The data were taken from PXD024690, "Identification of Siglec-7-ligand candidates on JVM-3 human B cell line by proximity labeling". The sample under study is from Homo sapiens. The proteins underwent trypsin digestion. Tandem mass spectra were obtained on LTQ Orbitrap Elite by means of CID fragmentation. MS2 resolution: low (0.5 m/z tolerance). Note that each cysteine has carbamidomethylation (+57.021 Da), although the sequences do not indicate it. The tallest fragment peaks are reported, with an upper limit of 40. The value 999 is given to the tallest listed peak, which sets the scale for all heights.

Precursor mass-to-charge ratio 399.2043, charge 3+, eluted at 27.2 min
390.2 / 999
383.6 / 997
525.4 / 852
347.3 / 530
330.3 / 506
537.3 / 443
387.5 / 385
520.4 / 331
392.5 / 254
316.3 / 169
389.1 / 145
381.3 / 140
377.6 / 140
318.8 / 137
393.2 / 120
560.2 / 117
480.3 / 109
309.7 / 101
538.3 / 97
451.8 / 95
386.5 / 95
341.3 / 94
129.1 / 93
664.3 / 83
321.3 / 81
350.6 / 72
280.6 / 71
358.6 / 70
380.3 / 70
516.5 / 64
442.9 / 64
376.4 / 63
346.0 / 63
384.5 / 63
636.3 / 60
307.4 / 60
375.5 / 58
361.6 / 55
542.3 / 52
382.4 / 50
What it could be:
  (fo)-KHEHVGSFAR [low]
  K(fo)HEHVGSFAR [very low]
Assignments for the first candidate: 129.1 -> a1, 280.6 -> b4(2+), 309.7 -> y6-18(2+), 318.8 -> y6(2+), 321.3 -> b5-18(2+), 330.3 -> b5(2+), 341.3 -> b9(3+) or y9-18(3+), 347.3 -> y9(3+), 358.6 -> b6(2+), 387.5 -> y7(2+), 393.2 -> y3, 442.9 -> y8-18(2+), 451.8 -> y8(2+), 480.3 -> y4, 520.4 -> y9(2+), 537.3 -> y5, 538.3 -> y5 isotope, 542.3 -> b4-18, 560.2 -> b4, 636.3 -> y6